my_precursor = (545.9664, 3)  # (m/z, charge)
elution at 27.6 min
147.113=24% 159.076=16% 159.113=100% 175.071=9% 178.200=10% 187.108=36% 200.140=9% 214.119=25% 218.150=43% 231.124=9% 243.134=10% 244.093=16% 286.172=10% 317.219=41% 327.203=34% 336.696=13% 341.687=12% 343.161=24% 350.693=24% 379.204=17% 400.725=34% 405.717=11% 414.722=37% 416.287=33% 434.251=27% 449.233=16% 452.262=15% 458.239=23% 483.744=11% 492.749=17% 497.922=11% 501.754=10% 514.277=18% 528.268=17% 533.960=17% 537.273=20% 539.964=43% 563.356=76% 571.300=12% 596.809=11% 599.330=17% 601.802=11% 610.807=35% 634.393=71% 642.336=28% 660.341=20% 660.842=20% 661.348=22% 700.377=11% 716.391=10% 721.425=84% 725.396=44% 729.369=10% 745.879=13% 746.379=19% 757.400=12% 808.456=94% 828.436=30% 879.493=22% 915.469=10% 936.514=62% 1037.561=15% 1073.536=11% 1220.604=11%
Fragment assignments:
147.113,y1 +K
218.150,y2 +A
317.219,y3 +V
159.113,y3(2+)
416.287,y4 +V
563.356,y5 +F
634.393,y6 +A
721.425,y7 +S
808.456,y8 +S
879.493,y9 +A
936.514,y10 +G
1037.561,y11 +T
661.348,y13(2+) +HF
725.396,y14(2+) +K
187.108,b2 +SV
452.262,b4 +KH
599.330,b5 +F
700.377,b6 +T
350.693,b6(2+)
757.400,b7 +G
379.204,b7(2+)
828.436,b8 +A
414.722,b8(2+)
915.469,b9 +S
458.239,b9(2+)
501.754,b10(2+) +S
1073.536,b11 +A
537.273,b11(2+)
1220.604,b12 +F
610.807,b12(2+)
660.341,b13(2+) +V
200.140,y2-18
716.391,y14-18(2+)
434.251,b4-18
341.687,b6-18(2+)
405.717,b8-18(2+)
449.233,b9-18(2+)
492.749,b10-18(2+)
528.268,b11-18(2+)
601.802,b12-18(2+)
539.964,precursor-18(3+)
159.076,int(TG)
175.071,int(SS)
514.277,int(KHFT)
660.842,b13(2+)+i
Possible sequences:
#1 SVKHFTGASSAFVVAK (secure)
Modified residues: none; Elemental formula: C75H118N20O21; Error: -0.4 ppm; Intensity explained: 80%; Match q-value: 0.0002; Protein match: Neutral ceramidase (LOC112281329, A0A2K1KMZ5); Protein positions: 777-792; Precursor neutral mass: 1634.877 Da; Order not shown by the fragments: S1-V2

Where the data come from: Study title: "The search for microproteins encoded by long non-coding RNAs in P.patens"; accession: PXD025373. Sample source (organism): Physcomitrium patens. The sample: material: gametophore; extract: endogenous peptides. The peptides under study were measured in the absence of a protease digestion step. MS2 spectra: HCD, acquired on Q Exactive HF.